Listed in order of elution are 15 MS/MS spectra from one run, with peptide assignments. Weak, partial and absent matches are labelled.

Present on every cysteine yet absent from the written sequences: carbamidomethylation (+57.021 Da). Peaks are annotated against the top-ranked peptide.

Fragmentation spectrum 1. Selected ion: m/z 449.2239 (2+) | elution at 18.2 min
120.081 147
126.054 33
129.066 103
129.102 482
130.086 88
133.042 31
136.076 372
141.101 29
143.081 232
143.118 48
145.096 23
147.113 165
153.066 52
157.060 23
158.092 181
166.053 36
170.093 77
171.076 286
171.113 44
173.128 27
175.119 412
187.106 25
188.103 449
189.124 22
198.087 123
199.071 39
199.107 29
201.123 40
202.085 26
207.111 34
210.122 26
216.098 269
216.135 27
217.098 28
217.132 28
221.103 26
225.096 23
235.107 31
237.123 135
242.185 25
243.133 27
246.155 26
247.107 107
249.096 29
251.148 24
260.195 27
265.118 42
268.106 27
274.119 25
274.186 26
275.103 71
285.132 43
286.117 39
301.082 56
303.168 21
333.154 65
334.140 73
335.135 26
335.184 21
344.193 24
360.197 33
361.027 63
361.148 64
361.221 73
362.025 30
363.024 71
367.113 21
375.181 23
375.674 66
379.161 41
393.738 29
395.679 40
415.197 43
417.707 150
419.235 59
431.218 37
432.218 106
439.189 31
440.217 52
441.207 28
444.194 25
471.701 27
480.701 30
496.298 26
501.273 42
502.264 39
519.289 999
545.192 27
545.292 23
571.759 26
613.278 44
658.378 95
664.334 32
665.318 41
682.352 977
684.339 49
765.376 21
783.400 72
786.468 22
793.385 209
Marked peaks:
136.076	immonium Y
158.092	y1-NH3
175.119	y1
187.106	SV internal
188.103	a2
198.087	b2-H2O
199.071	b2-NH3
207.111	YA-CO internal
216.098	b2
235.107	YA internal
237.123	TY-CO internal
247.107	TY-H2O internal
265.118	TY internal
274.186	y2
344.193	y3-NH3
361.148	b3-H2O
361.221	y3
379.161	b3
440.217	p-H2O^2
501.273	y5-H2O
502.264	y5-NH3
519.289	y5
682.352	y6
783.400	y7
Assignment: NTYASSVR
Reliability: 0.99
Next best: none found
Observed mass: 896.433 Da

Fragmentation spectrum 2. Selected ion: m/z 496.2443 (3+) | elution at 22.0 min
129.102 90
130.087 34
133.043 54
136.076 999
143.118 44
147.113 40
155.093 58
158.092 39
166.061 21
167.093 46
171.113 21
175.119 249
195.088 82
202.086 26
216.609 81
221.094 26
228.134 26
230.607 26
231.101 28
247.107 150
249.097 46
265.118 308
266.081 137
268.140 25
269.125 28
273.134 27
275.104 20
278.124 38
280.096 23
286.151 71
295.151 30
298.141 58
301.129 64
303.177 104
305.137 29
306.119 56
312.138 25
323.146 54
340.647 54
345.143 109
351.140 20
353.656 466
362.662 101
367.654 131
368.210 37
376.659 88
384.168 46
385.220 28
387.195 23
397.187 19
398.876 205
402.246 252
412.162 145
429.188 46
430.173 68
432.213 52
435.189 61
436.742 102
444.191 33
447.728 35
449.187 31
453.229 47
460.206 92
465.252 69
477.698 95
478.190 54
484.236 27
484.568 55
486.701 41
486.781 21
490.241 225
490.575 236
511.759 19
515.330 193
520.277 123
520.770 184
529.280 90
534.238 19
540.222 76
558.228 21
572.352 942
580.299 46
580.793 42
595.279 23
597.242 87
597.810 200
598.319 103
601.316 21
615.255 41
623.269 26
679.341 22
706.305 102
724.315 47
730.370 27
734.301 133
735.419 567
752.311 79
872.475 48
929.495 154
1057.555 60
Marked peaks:
136.076	immonium Y
143.118	GL-CO internal
158.092	y1-NH3
167.093	GH-CO internal
171.113	GL internal
175.119	y1
195.088	GH internal
221.094	YG internal
228.134	VQ internal
265.118	a2
273.134	YH-CO internal
275.104	b2-H2O
286.151	y2-NH3
301.129	YH internal
303.177	y2
323.146	HQG internal
367.654	b6-H2O^2
368.210	y6^2
376.659	b6^2
385.220	y3-NH3
398.876	y10^3
402.246	y3
412.162	b3-H2O
429.188	YHQ internal
430.173	b3
436.742	y7^2
449.187	b7-H2O^2
453.229	y11^3
460.206	HQGH internal
465.252	y8^2
477.698	b8-H2O^2
478.190	b8-NH3^2
486.701	b8^2
490.241	p-H2O^3
490.575	p-H2O^3 13C
515.330	y4
520.770	y9-NH3^2
529.280	y9^2
534.238	b9-H2O^2
540.222	b4-H2O
558.228	b4
572.352	y5
597.242	b5-H2O
597.810	y10^2
615.255	b5
679.341	y11^2
724.315	a6
734.301	b6-H2O
735.419	y6
752.311	b6
872.475	y7
929.495	y8
1057.555	y9
Assignment: EYHQGHYGLVQR
Reliability: 0.99
Next best: none found
Observed mass: 1485.711 Da

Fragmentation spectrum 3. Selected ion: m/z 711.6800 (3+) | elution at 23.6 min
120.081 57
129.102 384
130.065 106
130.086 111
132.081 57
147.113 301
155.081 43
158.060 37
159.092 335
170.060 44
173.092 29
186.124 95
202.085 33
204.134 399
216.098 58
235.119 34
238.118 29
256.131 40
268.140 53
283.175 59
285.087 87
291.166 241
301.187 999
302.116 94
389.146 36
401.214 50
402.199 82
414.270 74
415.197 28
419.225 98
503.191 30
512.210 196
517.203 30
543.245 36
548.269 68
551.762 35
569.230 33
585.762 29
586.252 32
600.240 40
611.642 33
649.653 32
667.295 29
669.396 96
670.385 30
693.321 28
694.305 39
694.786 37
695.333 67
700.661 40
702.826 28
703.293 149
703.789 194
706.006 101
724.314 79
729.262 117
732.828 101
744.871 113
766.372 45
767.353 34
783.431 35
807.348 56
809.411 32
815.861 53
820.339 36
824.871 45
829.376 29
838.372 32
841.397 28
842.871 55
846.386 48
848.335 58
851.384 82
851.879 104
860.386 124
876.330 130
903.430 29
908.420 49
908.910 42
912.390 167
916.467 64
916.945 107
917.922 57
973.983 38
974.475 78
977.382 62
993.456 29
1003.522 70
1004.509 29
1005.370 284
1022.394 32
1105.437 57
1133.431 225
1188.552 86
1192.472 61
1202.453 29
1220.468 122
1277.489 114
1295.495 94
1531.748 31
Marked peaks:
129.102	y1-H2O
130.086	y1-NH3
147.113	y1
155.081	PG internal
159.092	immonium W
186.124	y2-H2O
204.134	y2
216.098	SQ internal
235.119	PH internal
238.118	PSA-H2O internal
256.131	PSA internal
283.175	y3-H2O
301.187	y3
302.116	b2
389.146	b3
414.270	y4
517.203	b4
543.245	PHNHG internal
585.762	b10-NH3^2
649.653	y18^3
667.295	b11-NH3^2
669.396	y7
706.006	p-NH3^3
724.314	b12-NH3^2
732.828	b12^2
744.871	y14^2
783.431	y8
815.861	b14-H2O^2
824.871	b14^2
851.384	b15-H2O^2
851.879	b15-NH3^2
860.386	b15^2
908.420	b16-NH3^2
916.467	y17^2
973.983	y18^2
993.456	b8
1003.522	y10
Assignment: WDSQKPHNHGYNPSALPGK
Reliability: 0.99
Next best: none found
Observed mass: 2132.018 Da

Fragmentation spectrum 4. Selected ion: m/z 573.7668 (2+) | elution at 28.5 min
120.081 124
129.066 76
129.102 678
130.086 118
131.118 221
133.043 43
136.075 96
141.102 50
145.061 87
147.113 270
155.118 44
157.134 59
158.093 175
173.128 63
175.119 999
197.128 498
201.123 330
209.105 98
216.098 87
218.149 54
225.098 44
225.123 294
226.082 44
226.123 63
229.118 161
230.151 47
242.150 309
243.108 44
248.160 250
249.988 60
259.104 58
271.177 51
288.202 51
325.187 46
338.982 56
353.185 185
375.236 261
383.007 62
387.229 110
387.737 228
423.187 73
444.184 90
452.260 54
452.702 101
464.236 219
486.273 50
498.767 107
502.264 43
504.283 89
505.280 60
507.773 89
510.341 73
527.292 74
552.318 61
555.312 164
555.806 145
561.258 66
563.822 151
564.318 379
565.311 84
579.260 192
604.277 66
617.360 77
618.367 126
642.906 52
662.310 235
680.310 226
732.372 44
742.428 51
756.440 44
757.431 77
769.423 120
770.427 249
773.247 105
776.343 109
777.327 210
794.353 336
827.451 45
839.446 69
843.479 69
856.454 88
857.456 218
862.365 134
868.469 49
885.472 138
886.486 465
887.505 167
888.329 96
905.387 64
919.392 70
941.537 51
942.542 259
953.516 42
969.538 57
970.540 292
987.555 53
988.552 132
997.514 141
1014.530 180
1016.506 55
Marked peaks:
129.102	y1-H2O
130.086	y1-NH3
147.113	y1
197.128	a2
225.123	b2
230.151	y2-H2O
248.160	y2
325.187	a3
353.185	b3
452.702	y8-H2O^2
464.236	y4
579.260	y5
680.310	y6
776.343	y7-H2O
777.327	y7-NH3
794.353	y7
905.387	y8-NH3
Assignment: (pyro)-QLQNTDSETK
Reliability: 0.99
Next best: none found
Observed mass: 1145.519 Da

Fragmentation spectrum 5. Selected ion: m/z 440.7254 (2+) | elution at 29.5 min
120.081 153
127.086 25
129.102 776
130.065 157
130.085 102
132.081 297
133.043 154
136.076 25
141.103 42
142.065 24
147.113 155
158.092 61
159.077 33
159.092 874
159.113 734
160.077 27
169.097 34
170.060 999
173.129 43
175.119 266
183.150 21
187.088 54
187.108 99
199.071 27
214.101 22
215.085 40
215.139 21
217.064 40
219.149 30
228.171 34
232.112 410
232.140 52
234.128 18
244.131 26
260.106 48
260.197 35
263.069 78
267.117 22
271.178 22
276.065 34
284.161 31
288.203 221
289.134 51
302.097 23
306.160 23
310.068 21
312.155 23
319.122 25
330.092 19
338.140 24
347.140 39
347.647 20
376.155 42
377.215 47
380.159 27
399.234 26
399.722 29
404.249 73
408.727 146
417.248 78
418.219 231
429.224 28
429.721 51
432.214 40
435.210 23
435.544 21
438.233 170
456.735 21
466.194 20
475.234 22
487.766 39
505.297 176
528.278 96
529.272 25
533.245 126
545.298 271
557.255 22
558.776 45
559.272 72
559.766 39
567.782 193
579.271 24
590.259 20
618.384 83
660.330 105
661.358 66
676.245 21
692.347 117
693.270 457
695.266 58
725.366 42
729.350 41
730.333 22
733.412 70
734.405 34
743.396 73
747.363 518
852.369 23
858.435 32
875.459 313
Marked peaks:
129.102	y1-H2O
130.085	y1-NH3
147.113	y1
199.071	b2-CH4SO
260.197	y2
263.069	b2
312.155	b3-CH4SO
376.155	b3
404.249	y4
408.727	p-CH4SO^2
432.214	p-NH3^2
505.297	y5
557.255	b6-CH4SO
618.384	y6
733.412	y7
Assignment: M(ox)DLTGSLK
Reliability: 0.90
Next best: none found
Observed mass: 879.436 Da
Likely co-fragmented peptide: WCVKSDQELR/3 at m/z 440.88, with y1 175.119, y2 288.203, y3 417.248, y5 660.330, y6 747.363, y7 875.459

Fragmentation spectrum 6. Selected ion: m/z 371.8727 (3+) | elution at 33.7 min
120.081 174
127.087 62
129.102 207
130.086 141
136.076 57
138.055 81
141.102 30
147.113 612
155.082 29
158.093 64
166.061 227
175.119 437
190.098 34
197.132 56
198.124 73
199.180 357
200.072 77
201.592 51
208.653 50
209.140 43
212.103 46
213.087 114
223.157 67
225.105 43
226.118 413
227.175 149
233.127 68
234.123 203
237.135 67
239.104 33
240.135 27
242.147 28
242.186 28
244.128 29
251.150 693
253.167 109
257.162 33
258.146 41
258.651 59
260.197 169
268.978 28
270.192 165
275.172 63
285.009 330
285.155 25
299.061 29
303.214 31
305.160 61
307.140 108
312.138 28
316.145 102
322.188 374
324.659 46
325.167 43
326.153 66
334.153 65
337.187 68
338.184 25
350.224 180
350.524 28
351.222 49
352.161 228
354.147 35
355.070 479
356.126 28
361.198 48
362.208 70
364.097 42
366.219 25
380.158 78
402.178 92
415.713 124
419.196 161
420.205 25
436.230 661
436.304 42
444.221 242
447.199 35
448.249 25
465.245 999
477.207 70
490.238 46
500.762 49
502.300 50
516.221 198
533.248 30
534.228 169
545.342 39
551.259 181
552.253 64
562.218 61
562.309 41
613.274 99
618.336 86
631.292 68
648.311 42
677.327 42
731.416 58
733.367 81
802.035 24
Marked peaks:
158.093	y1-NH3
175.119	y1
199.180	a2
227.175	b2
361.198	y2
415.713	y6^2
444.221	y7^2
490.238	y3
500.762	y8^2
618.336	y4
733.367	y5
Assignment: LLGPDKEWR
Reliability: 0.90
Next best: none found
Observed mass: 1112.596 Da
Likely co-fragmented peptide: IHVDPDNFR/3 at m/z 371.52, with b2 251.150, y2 322.188, y3 436.230, b4 465.245, y4 551.259, y5 648.311, b6 677.327

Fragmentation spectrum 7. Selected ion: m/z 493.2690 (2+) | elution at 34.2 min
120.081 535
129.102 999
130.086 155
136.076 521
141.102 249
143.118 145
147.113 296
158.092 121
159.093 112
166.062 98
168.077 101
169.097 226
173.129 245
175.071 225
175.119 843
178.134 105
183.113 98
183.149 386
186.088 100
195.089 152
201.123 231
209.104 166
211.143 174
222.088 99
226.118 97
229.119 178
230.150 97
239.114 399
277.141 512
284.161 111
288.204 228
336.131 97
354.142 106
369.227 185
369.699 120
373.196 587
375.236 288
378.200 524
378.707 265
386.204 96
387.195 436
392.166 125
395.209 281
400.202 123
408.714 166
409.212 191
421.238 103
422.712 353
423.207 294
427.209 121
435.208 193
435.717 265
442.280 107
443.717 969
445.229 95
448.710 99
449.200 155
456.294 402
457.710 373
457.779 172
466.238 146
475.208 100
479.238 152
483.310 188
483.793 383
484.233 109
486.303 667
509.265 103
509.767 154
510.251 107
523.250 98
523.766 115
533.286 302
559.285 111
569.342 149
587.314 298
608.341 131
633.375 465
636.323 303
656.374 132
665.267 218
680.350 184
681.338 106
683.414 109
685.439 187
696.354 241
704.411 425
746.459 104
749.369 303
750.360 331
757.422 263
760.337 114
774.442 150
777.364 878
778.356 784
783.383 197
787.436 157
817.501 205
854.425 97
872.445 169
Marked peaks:
158.092	y1-NH3
175.119	y1
201.123	a2
229.119	b2
369.227	y3
569.342	y5
656.374	y6
696.354	b7-H2O
757.422	y7
872.445	y8
Assignment: IDTSSLPPR
Reliability: 0.90
Next best: none found
Observed mass: 984.523 Da

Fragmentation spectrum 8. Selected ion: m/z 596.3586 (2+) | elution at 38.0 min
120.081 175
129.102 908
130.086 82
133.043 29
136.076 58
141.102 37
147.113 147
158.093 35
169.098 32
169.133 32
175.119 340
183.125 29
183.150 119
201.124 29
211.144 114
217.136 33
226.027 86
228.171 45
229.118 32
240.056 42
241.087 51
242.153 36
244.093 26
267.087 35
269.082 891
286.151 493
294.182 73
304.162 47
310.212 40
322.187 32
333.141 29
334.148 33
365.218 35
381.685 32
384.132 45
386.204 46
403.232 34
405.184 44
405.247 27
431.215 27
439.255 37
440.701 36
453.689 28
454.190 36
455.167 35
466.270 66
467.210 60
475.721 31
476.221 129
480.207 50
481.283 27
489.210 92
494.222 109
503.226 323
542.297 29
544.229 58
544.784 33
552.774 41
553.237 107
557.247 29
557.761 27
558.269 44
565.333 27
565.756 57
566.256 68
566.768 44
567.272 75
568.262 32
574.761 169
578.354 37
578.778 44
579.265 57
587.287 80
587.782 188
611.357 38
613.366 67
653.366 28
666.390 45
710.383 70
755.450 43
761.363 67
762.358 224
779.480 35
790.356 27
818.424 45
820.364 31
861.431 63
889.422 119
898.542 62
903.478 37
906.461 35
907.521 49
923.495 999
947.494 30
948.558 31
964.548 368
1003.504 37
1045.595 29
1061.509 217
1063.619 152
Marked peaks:
120.081	immonium F
129.102	y1-H2O
130.086	y1-NH3
147.113	y1
211.144	b2-NH3
228.171	b2
294.182	y2
365.218	y3
405.247	b9-H2O^2
466.270	y4
565.333	y5
666.390	y6
779.480	y7
898.542	b10
907.521	y9
964.548	y10
1045.595	b11
1063.619	y11
Assignment: KVGGALTVTAFK
Reliability: 0.99
Next best: none found
Observed mass: 1190.703 Da

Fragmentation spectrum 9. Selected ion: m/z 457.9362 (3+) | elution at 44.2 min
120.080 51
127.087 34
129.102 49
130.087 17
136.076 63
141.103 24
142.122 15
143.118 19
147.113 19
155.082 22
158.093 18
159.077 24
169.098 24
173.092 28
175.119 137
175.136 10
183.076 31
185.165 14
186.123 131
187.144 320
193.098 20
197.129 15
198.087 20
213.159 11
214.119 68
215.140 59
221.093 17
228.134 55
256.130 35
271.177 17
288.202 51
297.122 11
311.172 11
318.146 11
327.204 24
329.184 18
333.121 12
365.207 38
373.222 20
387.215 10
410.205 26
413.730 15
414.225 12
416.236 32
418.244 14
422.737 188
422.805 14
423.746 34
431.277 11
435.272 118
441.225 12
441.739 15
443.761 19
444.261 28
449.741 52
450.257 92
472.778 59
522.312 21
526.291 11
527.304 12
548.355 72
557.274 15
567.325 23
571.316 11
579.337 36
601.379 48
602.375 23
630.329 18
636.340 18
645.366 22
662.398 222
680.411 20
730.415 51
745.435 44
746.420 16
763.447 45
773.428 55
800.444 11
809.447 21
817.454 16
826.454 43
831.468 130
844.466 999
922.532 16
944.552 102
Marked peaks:
158.093	y1-NH3
175.119	y1
187.144	a2
197.129	b2-H2O
215.140	b2
311.172	b3-H2O
327.204	LNV internal
329.184	b3
416.236	y7^2
431.277	y3
472.778	y8^2
522.312	y9^2
579.337	y10^2
601.379	y5
730.415	y6
831.468	y7
944.552	y8
Assignment: TLNVLTEGLQKR
Reliability: 0.99
Next best: none found
Observed mass: 1370.787 Da

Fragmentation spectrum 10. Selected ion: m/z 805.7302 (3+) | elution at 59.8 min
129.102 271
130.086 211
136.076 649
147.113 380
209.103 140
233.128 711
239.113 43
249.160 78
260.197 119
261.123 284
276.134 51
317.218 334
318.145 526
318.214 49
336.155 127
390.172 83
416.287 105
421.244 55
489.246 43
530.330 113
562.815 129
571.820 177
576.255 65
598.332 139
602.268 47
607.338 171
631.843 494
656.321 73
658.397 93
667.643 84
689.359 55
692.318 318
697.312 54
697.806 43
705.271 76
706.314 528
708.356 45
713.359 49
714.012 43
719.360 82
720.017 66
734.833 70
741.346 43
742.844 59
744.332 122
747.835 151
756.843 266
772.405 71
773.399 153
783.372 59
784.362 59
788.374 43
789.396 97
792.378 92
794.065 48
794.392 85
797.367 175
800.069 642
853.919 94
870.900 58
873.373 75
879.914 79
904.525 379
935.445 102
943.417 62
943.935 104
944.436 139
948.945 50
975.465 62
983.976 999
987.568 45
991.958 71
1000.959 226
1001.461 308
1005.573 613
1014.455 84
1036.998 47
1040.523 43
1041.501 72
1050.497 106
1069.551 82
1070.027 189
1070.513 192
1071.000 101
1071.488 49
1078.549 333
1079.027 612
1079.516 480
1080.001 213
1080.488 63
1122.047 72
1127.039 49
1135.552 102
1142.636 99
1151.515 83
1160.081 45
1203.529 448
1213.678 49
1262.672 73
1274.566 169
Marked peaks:
136.076	immonium Y
318.145	b3-H2O
336.155	b3
631.843	y10^2
689.359	y11^2
705.271	PYEAED internal
789.396	y13^2
853.919	y14^2
935.445	y15^2
975.465	y16-NH3^2
983.976	y16^2
1040.523	y17^2
1122.047	y18^2
1262.672	y10
Assignment: ATYIPYEAEDPVECLHVRPR
Reliability: 0.90
Next best: none found
Observed mass: 2414.169 Da

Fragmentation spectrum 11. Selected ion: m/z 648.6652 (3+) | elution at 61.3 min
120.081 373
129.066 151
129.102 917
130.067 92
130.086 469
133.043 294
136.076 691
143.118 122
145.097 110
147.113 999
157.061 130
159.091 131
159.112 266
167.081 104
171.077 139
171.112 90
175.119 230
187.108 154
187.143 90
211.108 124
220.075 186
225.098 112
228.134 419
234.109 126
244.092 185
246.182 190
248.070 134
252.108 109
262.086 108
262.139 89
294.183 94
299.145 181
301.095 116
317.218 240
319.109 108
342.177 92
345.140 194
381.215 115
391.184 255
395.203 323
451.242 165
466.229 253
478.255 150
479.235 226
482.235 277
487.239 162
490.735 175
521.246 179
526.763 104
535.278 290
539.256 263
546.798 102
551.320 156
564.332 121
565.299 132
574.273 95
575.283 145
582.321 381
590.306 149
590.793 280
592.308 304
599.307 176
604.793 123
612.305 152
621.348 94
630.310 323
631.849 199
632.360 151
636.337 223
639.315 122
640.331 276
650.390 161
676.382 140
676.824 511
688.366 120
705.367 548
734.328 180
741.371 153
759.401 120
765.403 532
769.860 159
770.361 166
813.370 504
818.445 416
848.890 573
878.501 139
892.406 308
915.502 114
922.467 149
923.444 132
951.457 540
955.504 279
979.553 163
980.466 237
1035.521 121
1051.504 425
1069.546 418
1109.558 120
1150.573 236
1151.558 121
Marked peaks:
120.081	immonium F
129.102	y1-H2O
130.086	y1-NH3
147.113	y1
294.183	y2
381.215	y3
551.320	y5
650.390	y6
878.501	y8
979.553	y9
Assignment: QMLKEM(ox)TSTIDVGLSFK
Reliability: 0.80
Next best: QM(ox)LKEMTSTIDVGLSFK [0.05]
Same sequence; the site is what is uncertain.
Observed mass: 1942.974 Da

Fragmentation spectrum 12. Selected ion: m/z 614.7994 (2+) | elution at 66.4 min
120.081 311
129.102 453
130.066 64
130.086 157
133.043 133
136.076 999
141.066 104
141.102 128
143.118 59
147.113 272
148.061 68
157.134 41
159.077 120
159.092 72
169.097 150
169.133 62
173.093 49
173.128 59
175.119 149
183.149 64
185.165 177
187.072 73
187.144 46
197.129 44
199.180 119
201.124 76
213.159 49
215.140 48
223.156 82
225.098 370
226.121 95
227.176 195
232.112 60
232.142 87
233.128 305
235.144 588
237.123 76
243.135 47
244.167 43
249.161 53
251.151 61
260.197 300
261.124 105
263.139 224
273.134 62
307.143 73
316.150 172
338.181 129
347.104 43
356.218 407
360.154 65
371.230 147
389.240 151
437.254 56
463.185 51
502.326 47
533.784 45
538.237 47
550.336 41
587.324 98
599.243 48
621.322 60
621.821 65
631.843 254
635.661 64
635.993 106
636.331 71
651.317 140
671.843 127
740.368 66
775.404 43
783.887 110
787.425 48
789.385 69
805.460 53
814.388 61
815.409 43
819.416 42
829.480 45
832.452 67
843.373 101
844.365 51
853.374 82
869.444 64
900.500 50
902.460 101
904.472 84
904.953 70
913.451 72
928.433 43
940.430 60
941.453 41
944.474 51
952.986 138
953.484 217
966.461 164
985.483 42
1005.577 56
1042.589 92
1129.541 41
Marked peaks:
120.081	immonium F
136.076	immonium Y
148.061	y1
235.144	a2
263.139	b2
316.150	y3
463.185	y4
538.237	DKFM(ox) internal
853.374	y7
902.460	y8-CH4SO
913.451	b7
966.461	y8
Assignment: VYLDKFM(ox)PAE
Reliability: 0.99
Next best: none found
Observed mass: 1227.584 Da

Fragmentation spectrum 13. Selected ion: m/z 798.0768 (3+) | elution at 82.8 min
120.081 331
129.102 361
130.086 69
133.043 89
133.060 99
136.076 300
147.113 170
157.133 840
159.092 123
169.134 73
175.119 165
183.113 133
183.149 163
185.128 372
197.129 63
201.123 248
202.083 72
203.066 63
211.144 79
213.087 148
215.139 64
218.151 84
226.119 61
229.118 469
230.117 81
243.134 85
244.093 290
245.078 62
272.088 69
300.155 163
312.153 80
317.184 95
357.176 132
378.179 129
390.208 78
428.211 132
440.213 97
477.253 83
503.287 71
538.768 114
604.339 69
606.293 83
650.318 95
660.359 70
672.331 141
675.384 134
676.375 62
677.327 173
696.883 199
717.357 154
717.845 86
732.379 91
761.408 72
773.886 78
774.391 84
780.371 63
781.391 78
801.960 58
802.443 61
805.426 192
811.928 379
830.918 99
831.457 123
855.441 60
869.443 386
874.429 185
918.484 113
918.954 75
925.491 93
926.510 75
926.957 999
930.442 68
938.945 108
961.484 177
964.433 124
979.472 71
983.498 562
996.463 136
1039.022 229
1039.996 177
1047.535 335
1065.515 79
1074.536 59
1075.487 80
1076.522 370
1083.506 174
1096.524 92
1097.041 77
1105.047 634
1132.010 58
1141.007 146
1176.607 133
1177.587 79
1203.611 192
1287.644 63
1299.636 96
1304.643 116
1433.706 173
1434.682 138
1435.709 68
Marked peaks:
120.081	immonium F
129.102	y1-H2O
130.086	y1-NH3
147.113	y1
503.287	y5
538.768	y10^2
732.379	b6
830.918	y15^2
961.484	b8
979.472	y9
1065.515	b19-NH3^2
1076.522	y10
1203.611	b10
Assignment: NRNVFTTQIEIPDFDVEAGVK
Reliability: 0.90
Next best: none found
Observed mass: 2391.209 Da
Likely co-fragmented peptide: IDSSDESNIEQEEIKAEVCAK/3 at m/z 798.70, with y2 218.151, b2 229.118, y3 378.179, y5 606.293, y6 677.327, y7 805.426, y11 1304.643

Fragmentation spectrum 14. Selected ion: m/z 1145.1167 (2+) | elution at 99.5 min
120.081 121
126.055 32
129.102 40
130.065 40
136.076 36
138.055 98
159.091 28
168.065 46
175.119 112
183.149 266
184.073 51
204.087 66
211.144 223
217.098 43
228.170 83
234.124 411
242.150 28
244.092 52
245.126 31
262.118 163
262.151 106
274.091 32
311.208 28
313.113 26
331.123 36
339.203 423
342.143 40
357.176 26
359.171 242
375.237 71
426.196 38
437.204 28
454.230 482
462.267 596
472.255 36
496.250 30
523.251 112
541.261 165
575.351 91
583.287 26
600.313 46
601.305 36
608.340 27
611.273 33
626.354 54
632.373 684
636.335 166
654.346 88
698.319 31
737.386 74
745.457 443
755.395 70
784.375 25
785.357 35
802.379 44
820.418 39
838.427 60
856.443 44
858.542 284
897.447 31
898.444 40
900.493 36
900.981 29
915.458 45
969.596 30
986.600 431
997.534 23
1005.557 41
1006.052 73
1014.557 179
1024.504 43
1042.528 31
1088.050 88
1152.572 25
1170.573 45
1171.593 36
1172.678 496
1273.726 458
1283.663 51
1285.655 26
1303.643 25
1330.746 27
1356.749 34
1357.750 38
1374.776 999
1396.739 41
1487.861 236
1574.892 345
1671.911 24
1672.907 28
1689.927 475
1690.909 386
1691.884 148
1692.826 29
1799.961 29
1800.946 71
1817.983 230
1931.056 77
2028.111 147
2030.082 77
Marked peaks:
120.081	immonium F
159.091	immonium W
175.119	y1
183.149	PL-CO internal
211.144	PL internal
234.124	a2
242.150	LQ internal
244.092	QD internal
245.126	y2-NH3
262.118	b2
262.151	y2
313.113	QDS-H2O internal
331.123	QDS internal
339.203	PLQ internal
342.143	b3-NH3
357.176	LQD internal
359.171	b3
375.237	y3
454.230	PLQD internal
462.267	y4
472.255	b4
541.261	PLQDS internal
575.351	y5
583.287	b5-NH3
600.313	b5
632.373	y6
654.346	PLQDSI internal
698.319	b6-NH3
745.457	y7
802.379	b7
858.542	y8
897.447	b8-H2O
900.493	y16-H2O^2
900.981	y16-NH3^2
915.458	b8
986.600	y9
1005.557	y18-H2O^2
1006.052	y18-NH3^2
1014.557	y18^2
1172.678	y10
1273.726	y11
1303.643	b11
1357.750	y12-NH3
1374.776	y12
1487.861	y13
1574.892	y14
1671.911	y15-H2O
1672.907	y15-H2O 13C
1689.927	y15
1799.961	y16-H2O
1800.946	y16-NH3
1817.983	y16
1931.056	y17
Assignment: NFPLQDSITTWQIIGISLSR
Reliability: 0.99
Next best: none found
Observed mass: 2288.219 Da

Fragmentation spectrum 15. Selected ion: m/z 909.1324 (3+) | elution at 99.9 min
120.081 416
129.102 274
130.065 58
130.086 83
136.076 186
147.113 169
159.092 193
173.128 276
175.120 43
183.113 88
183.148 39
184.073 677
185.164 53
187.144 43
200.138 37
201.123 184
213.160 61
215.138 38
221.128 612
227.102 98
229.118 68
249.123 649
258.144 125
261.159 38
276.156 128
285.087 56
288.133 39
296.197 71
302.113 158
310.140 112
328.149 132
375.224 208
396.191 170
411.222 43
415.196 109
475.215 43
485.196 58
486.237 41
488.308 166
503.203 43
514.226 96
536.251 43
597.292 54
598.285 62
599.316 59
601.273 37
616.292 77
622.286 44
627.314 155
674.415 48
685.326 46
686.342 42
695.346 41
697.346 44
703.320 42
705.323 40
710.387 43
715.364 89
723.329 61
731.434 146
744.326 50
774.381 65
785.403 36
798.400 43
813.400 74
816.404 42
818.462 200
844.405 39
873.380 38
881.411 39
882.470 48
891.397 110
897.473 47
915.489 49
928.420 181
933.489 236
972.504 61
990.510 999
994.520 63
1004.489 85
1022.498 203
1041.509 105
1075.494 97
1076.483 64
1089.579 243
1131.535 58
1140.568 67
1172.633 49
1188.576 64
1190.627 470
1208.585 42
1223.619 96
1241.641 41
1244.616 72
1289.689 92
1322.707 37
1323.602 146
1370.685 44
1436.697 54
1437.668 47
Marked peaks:
120.081	immonium F
129.102	y1-H2O
130.086	y1-NH3
147.113	y1
159.092	immonium W
173.128	VT-CO internal
183.113	VT-H2O internal
185.164	LV-CO internal
201.123	VT internal
213.160	LV internal
221.128	a2
227.102	PE internal
229.118	DL internal
249.123	b2
258.144	y2-H2O
276.156	y2
288.133	TW internal
302.113	WD internal
310.140	PET-H2O internal
328.149	PET internal
375.224	y3
396.191	b3
415.196	IWD internal
488.308	y4
514.226	PETW internal
601.273	WIWD internal
622.286	b5
627.314	PETWI internal
705.323	b6-H2O
723.329	b6
731.434	y7
818.462	y8
891.397	b7-H2O
933.489	y9
972.504	y10-H2O
990.510	y10
1004.489	b8-H2O
1022.498	b8
1089.579	y11
1190.627	y12
1208.585	b9
1289.689	y13
1323.602	b10
1436.697	b11
Assignment: TFFPETWIWDLVTVGDSGSVIVEK
Reliability: 0.99
Next best: none found
Observed mass: 2724.375 Da

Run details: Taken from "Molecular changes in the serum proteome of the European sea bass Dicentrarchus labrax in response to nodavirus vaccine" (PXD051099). Species: Dicentrarchus labrax. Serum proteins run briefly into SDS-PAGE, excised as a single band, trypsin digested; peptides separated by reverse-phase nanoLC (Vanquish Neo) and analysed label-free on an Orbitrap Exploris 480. The sample: material: blood serum. Protease: trypsin. Spectra from Orbitrap Exploris 480.